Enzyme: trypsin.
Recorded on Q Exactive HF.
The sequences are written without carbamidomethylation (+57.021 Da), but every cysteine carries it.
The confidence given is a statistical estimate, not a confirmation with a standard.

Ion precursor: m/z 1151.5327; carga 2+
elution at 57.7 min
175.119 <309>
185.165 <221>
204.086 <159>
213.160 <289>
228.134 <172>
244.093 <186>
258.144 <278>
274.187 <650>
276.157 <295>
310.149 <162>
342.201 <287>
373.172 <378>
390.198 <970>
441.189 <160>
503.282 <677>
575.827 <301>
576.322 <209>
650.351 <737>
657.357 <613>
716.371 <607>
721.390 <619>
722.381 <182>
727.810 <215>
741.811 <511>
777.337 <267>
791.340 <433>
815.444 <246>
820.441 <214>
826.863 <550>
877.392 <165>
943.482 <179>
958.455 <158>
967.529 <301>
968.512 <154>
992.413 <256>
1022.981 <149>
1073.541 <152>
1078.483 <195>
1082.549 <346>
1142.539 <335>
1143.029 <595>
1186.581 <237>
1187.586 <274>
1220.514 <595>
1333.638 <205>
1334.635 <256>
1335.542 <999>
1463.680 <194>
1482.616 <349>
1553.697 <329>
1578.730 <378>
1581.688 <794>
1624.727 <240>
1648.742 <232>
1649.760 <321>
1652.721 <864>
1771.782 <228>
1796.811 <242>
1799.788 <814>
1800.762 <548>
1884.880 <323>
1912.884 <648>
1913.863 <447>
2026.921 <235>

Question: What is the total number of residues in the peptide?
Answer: Residues: 21.

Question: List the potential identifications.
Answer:
* AGEEYGGGRDLDDFVAFINEK: firm

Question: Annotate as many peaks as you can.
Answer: b13 (1335.542), y3 (390.198), b16 (1652.721), b17 (1799.788), b15 (1581.688), y5 (650.351), y4 (503.282), b18 (1912.884), y6 (721.390), parent-NH3^2+ (1143.029), b12 (1220.514), b16^2+ (826.863), b14^2+ (741.811), b15^2+ (791.340), y3-NH3 (373.172), b14 (1482.616), y9 (1082.549), parent-H2O^2+ (1142.539), a15 (1553.697), a18 (1884.880), y8 (967.529), y2 (276.157), y2-H2O (258.144), b10 (992.413), a16 (1624.727), b19 (2026.921), a17 (1771.782), b20^2+ (1078.483), NE internal (244.093), IN internal (228.134), b9 (877.392), y17^2+ (958.455), y18^2+ (1022.981)